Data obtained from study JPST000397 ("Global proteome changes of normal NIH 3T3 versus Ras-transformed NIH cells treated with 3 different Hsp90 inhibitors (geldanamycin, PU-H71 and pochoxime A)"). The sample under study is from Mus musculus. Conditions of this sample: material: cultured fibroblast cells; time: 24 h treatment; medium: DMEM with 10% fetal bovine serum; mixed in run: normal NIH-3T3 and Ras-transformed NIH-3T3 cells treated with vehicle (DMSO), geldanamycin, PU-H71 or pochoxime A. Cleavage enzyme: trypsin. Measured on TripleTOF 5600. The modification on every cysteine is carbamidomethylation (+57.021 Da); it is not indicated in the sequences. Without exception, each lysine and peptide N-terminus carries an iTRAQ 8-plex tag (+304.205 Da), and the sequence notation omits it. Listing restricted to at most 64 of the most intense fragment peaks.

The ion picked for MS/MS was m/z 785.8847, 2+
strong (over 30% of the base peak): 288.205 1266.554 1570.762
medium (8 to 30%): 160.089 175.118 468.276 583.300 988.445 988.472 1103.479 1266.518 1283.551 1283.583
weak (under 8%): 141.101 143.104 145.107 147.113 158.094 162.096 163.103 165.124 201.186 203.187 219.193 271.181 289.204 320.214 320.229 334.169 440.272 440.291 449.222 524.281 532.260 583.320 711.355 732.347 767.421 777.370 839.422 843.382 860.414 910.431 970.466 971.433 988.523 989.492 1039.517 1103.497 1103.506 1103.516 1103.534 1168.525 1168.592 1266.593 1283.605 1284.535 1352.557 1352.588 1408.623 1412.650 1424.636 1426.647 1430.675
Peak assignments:
- 175.118: y1
- 288.205: y2
- 732.347: y6
- 860.414: y7
- 988.472: y8
- 1103.497: y9
- 468.276: b1
- 583.300: b2
- 711.355: b3
- 839.422: b4
- 1039.517: b6
- 1168.525: b7
- 1283.583: b8
- 158.094: y1-NH3
- 271.181: y2-NH3
- 843.382: y7-NH3
- 970.466: y8-H2O
- 971.433: y8-NH3
- 1266.554: b8-NH3
- 777.370: p-NH3^2
- 1570.762: p
Call: YDQQAEEDLR, very strong, 99%
Theoretical neutral mass: 1569.7578 Da
Precursor mass error: -1.9 ppm
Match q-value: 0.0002
Protein: Calponin-3 (Cnn3, Q9DAW9)
Residues: 24-33
Stretches of unproven order: A5-E6